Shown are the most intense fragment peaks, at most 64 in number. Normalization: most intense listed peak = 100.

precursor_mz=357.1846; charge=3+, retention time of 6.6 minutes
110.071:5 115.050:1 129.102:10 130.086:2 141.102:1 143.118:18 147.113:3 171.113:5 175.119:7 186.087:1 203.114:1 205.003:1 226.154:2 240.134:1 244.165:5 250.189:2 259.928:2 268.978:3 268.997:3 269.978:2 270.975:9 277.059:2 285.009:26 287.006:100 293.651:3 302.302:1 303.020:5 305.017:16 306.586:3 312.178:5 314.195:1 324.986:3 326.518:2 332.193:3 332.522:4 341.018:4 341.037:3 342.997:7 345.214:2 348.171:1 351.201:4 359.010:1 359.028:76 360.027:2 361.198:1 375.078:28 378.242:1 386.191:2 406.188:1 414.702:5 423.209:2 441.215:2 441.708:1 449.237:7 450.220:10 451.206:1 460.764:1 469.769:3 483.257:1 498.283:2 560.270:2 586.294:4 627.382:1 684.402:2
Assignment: GLAGGQHHHR
How sure: firm
Chemical formula: C44H68N20O12 | Calculated monoisotopic mass: 1068.5326 Da | Intensity explained: 17% | Bonds covered: 7 of 9 | Protein match: 60s ribosomal protein l28 (A0A0F7SY71) | Location: 33-42 | Protein's organism: Phaffia rhodozyma | Neutral mass: 1068.532 Da
Identified fragments: 143.118 (a2); 450.220 (y8++); 175.119 (y1); 449.237 (y3); 414.702 (y7++); 312.178 (y2); 110.071 (imm(H)); 171.113 (b2); 586.294 (y4); 293.651 (y4++); 386.191 (y6++); 441.708 (y8-NH3++); 406.188 (y7-NH3++)

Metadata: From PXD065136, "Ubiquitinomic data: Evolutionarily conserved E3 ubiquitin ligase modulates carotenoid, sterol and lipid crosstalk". Taxonomy: Phaffia rhodozyma. Experimental condition: strain: CBS 6938; material: cells; time: 12 h culture; extract: K-ε-GG ubiquitin remnant peptide enrichment. The proteins had been digested by trypsin. The peptide ions were fragmented by HCD; the mass spectrometer was Q Exactive HF-X.